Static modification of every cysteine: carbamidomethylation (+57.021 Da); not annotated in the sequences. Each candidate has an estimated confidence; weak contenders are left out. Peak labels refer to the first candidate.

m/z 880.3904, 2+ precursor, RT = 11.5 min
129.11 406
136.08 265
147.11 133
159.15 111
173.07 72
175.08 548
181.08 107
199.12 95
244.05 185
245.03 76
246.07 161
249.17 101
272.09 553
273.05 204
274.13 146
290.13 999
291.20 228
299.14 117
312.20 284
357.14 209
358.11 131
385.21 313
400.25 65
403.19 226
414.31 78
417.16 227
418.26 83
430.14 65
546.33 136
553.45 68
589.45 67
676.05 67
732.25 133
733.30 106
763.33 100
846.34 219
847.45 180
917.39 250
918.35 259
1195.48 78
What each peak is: immonium Y 136.08 | immonium W 159.15 | y1 175.08 | b2-H2O 272.09 | b2 290.13 | b3-H2O 385.21 | y3-NH3 400.25 | b3 403.19 | y3 417.16 | y3 iso1 418.26 | y4 546.33 | y5 732.25 | y6 846.34 | y7 917.39
Peptide call: ECIYYNANWELER
Estimated probability: 99%
Calculated monoisotopic mass: 1758.7672 Da
Error: -0.5 ppm
Explained intensity: 53%
Cleavages seen: 8 of 12
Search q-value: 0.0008
Observed mass: 1758.766 Da

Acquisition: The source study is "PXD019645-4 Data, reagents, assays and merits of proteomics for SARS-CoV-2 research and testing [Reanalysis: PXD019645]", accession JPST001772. Proteolysis: trypsin. Note that the instrument was Orbitrap Fusion Lumos. Fragment tolerance: 0.5 m/z.